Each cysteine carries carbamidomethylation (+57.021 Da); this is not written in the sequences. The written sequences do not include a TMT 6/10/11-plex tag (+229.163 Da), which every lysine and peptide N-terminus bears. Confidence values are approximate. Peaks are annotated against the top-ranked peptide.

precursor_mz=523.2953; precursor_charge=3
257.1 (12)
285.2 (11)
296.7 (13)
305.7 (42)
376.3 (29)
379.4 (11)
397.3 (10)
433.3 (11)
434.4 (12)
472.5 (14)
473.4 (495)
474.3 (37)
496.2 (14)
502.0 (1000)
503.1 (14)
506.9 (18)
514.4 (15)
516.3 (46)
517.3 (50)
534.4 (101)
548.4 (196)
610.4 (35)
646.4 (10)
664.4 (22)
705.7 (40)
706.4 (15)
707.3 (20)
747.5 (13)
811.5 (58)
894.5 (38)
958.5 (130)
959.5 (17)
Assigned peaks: 376.3 [y1+ +K]; 473.4 [y2+ +P]; 610.4 [y3+ +H]; 305.7 [y3++]; 664.4 [b4+]; 811.5 [b5+ +F]; 958.5 [b6+ +F]; 548.4 [b7++ +H]; 517.3 [prec-H2O+++]; 474.3 [y2+ isotope]; 959.5 [b6+ isotope]
Sequence: SIM[Oxidation]SFFHPK
Probability correct: 99%
Other candidates: none
Molecular formula: C68[13C]8H116N14[15N]2O17S
Matched intensity: 44%
Backbone bonds with an ion: 5 of 8
Protein: DNA ligase 1 (LIG1, P18858)
Protein positions: 4-12
Observed mass: 1566.864 Da
Residues whose order the peaks leave open: S1-S4

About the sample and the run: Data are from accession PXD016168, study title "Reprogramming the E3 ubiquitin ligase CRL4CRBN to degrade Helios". The specimen is from Homo sapiens. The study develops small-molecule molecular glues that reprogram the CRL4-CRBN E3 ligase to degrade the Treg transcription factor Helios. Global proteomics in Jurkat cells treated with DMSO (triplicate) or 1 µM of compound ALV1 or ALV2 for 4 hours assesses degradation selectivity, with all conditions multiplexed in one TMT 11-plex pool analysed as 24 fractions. Proteolysis was carried out with trypsin. Peptides were fragmented with CID and the spectra were recorded on Orbitrap Fusion Lumos. Low-resolution MS/MS; allow 0.5 m/z on fragment masses.